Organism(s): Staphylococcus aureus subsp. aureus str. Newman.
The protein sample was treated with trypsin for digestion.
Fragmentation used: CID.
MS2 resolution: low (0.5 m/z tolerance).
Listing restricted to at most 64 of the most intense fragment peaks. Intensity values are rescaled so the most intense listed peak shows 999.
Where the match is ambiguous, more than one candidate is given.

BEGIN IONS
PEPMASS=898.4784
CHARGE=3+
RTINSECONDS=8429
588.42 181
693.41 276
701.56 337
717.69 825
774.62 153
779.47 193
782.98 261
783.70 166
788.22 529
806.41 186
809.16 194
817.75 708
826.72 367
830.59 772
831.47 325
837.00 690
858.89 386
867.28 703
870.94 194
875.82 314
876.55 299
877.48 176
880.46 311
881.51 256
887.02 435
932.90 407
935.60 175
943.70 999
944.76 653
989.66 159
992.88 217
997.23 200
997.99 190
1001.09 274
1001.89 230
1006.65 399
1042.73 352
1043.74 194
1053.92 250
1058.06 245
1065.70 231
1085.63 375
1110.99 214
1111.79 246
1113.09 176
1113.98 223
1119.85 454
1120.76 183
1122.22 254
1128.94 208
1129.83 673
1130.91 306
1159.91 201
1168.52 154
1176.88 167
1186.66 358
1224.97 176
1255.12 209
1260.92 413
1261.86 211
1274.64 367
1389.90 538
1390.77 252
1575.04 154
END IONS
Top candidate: ANHEQIIEAIK[+57.0215]EMSVLELNDLVK
Reliability: 0.70
Other contenders: ANHEQIIEAIKE[+57.0215]MSVLELNDLVK, probability 0.15
Localization is not certain.
Labelled peaks under the best match: y(5) 588.42 | y(6) 701.56 | y(7) 830.59 | y(8) 943.70 | y(9) 1042.73 | y(10) 1129.83 | y(11) 1260.92 | y(12) 1389.90 | y(13) 1575.04 | y(13)²⁺ 788.22 | y(15)²⁺ 880.46 | y(17)²⁺ 1001.09 | y(18)²⁺ 1058.06 | y(21)²⁺ 1255.12 | y(21)³⁺ 837.00 | b(6) 693.41 | b(7) 806.41 | b(8) 935.60 | b(9) 1006.65 | b(10) 1119.85 | b(12)²⁺ 717.69 | b(13)²⁺ 782.98 | b(14)²⁺ 826.72 | b(16)²⁺ 932.90 | b(17)²⁺ 997.23 | b(18)²⁺ 1053.92 | b(19)²⁺ 1110.99 | b(20)²⁺ 1168.52 | b(21)²⁺ 1224.97 | b(22)²⁺ 1274.64 | y(10)-H2O 1111.79 | b(9)-NH3 989.66 | y(7) 13C 831.47 | y(9) 13C 1043.74 | b(10) 13C 1120.76 | y(10) 13C 1130.91 | y(11) 13C 1261.86 | y(12) 13C 1390.77